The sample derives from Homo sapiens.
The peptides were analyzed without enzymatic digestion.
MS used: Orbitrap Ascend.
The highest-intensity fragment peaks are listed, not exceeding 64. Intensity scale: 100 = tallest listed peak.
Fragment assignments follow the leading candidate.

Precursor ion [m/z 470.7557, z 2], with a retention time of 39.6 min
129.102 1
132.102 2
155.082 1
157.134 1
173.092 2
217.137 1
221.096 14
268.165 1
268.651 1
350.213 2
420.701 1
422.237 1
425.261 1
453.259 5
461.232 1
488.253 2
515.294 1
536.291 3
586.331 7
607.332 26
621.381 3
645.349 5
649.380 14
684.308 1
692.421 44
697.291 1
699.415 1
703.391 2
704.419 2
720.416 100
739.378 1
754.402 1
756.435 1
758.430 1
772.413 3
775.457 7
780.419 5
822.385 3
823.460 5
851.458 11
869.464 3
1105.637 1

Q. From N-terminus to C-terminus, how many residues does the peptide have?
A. Residues: 9.

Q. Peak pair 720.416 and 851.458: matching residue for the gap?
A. With a residue mass of 131.040, methionine (M) matches the gap of 131.042.

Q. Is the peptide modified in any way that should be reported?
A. The answer is no.

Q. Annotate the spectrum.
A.
m/z 221.096: y2 +MA
m/z 488.253: y5 +PGL
m/z 772.413: y7 +RQ
m/z 869.464: y8 +P
m/z 453.259: b4
m/z 607.332: b6 +PG
m/z 720.416: b7 +L
m/z 851.458: b8 +M
m/z 703.391: b7-NH3
m/z 425.261: a4
m/z 692.421: a7
m/z 823.460: a8
m/z 155.082: int. PG
m/z 268.165: int. PGL
m/z 536.291: int. PRQPG
m/z 649.380: int. PRQPGL

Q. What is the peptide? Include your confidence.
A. APRQPGLMA
How sure: 99%
Alternative assignments: none in contention

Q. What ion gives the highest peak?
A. The ion observed at m/z 720.416 is b7. It represents the first 7 residues (APRQPGL), charge 1+.

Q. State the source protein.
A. Coiled-coil-helix-coiled-coil-helix domain-containing protein 2 (CHCHD2, Q9Y6H1), residues 49 to 57 (shared; other genes: 1).

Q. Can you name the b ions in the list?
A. b4, b6, b7 and b8.